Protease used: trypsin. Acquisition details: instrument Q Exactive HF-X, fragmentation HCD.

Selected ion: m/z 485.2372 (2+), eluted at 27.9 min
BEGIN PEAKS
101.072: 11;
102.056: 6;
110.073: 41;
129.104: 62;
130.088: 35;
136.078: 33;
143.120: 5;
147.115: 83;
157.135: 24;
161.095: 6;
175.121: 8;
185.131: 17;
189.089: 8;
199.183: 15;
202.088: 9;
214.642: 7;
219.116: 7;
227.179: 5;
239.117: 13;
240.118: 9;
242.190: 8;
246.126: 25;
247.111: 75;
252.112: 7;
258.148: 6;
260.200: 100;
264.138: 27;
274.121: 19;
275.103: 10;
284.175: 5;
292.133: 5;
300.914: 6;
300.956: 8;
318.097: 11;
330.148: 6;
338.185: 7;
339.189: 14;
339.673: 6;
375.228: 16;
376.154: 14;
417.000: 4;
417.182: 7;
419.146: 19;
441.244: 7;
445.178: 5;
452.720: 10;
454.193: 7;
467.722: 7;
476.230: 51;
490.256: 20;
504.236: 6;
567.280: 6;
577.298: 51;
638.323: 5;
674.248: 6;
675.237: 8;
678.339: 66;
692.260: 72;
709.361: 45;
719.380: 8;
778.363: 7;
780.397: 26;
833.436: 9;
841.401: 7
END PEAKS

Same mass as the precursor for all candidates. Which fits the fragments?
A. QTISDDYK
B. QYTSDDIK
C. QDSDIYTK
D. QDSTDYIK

It is B, QYTSDDIK. Ion types: b and y; matched: 2 for A, 8 for B, 2 for C and 3 for D.

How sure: 99%
Fragment ions: y1 (147.12), y2 (260.20), y3 (375.23), y4 (490.26), y6 (678.34), y6²⁺ (339.67), y7 (841.40), b2 (292.13), y1-H2O (129.10), y1-NH3 (130.09), y2-H2O (242.19), b2-H2O (274.12), b2-NH3 (275.10), b3-NH3 (376.15), b6-H2O (692.26), a1 (101.07), a2 (264.14), precursor-H2O²⁺ (476.23), internal-TS-CO (161.10), internal-TS (189.09), internal-SDD (318.10), internal-TSDD (419.15), immonium Y (136.08)